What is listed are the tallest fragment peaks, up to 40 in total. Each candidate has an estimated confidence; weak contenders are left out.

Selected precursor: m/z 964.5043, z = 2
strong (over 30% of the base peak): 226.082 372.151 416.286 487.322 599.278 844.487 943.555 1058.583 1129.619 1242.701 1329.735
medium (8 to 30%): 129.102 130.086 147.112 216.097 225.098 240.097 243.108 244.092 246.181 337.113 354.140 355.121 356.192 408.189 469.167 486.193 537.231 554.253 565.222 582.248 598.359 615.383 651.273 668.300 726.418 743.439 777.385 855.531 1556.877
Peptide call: NEQNLSLADVTQQAGLVK
P(correct): 99%
PTMs: none; Molecular formula: C81H138N24O30; Calculated monoisotopic mass: 1927.0011 Da; Explained intensity: 84%; Neutral mass: 1926.994 Da; Stretches of unproven order: N1-E2, G15-L16
Fragment matches:
y1-H2O 129.10
y1-NH3 130.09
y1 147.11
a2 216.10
b2-H2O 226.08
QN internal 243.11
b2 244.09
y2 246.18
b3-H2O 354.14
b3-NH3 355.12
QNL internal 356.19
b3 372.15
y4 416.29
b4-NH3 469.17
b4 486.19
y5 487.32
b5-NH3 582.25
y6-NH3 598.36
b5 599.28
y6 615.38
b6-H2O 668.30
y7-NH3 726.42
y7 743.44
y8 844.49
y9 943.56
y10 1058.58
y11 1129.62
y12 1242.70
y13 1329.74

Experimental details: Source organism: Homo sapiens. The method of fragmentation was HCD.